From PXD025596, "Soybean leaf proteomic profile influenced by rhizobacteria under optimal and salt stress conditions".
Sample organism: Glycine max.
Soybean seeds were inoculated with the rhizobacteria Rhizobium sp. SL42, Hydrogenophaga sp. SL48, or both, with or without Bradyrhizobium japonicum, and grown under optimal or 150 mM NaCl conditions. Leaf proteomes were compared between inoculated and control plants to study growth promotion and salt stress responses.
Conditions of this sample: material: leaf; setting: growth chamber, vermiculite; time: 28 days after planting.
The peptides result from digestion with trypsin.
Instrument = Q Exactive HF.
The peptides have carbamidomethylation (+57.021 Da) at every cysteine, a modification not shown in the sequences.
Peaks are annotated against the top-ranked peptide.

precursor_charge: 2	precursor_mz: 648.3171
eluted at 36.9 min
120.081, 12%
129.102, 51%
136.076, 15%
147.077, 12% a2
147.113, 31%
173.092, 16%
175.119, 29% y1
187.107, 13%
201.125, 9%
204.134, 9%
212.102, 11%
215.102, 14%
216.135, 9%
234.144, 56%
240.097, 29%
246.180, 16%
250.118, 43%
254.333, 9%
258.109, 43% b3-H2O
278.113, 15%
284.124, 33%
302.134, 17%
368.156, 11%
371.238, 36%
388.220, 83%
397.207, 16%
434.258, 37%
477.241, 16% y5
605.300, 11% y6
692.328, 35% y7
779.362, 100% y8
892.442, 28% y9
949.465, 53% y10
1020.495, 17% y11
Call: SSTAGLSSQSGASR 90%
Modifications: none
Monoisotopic mass: 1294.6113 Da
Precursor error: +6.4 ppm
Intensity explained: 37%
Bond coverage: 8 of 13
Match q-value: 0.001
Observed mass: 1294.620 Da
Residues the ladder does not order: S1-T3, S10-S13